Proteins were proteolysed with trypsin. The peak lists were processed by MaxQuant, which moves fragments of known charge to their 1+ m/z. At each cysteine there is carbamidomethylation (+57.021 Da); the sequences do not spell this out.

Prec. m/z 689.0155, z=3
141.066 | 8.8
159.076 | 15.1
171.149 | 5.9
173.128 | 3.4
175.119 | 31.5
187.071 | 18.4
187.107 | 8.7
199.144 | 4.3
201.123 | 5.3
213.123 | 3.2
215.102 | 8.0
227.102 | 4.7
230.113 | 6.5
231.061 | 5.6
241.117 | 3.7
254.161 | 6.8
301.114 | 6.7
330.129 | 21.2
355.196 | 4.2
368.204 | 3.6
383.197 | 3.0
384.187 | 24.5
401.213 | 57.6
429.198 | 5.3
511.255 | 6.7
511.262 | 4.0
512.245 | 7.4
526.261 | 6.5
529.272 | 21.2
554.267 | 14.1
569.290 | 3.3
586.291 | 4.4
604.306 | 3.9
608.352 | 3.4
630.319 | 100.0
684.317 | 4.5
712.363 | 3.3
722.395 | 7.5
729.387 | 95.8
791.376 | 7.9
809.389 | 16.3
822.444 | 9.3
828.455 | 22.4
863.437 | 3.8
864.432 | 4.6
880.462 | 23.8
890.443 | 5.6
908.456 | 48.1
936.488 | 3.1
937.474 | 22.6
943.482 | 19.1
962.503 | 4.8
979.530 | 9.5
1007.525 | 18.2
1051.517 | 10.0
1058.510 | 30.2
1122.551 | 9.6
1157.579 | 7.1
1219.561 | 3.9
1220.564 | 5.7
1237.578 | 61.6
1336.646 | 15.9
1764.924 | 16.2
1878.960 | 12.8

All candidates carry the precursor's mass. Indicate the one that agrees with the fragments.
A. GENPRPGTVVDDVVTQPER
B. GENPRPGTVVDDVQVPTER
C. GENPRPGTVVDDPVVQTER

A; GENPRPGTVVDDVVTQPER. b and y ions matched to peaks: 20 for A, 17 for B and 15 for C.

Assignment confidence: 99%
Explained peaks: 175.119 is y1; 401.213 is y3; 529.272 is y4; 630.319 is y5; 729.387 is y6; 828.455 is y7; 943.482 is y8; 1058.510 is y9; 1157.579 is y10; 1764.924 is y16; 1878.960 is y17; 187.071 is b2; 301.114 is b3; 554.267 is b5; 809.389 is b8; 908.456 is b9; 1007.525 is b10; 1122.551 is b11; 1237.578 is b12; 1336.646 is b13; 384.187 is y3-NH3; 511.262 is y4-H2O; 512.245 is y4-NH3; 712.363 is y6-NH3; 791.376 is b8-H2O; 890.443 is b9-H2O; 1219.561 is b12-H2O; 159.076 is a2; 880.462 is a9; 979.530 is a10; 171.149 is internal VV-CO; 173.128 is internal TV-CO; 187.107 is internal VD-CO; 199.144 is internal VV; 201.123 is internal TV; 215.102 is internal VD; 227.102 is internal PE; 230.113 is internal TQ; 231.061 is internal DD; 254.161 is internal PR; 330.129 is internal VDD; 355.196 is internal PGTV; 368.204 is internal NPR; 429.198 is internal VVDD; 569.290 is internal PGTVVD; 608.352 is internal PRPGTV; 1220.564 is b12-H2O 13C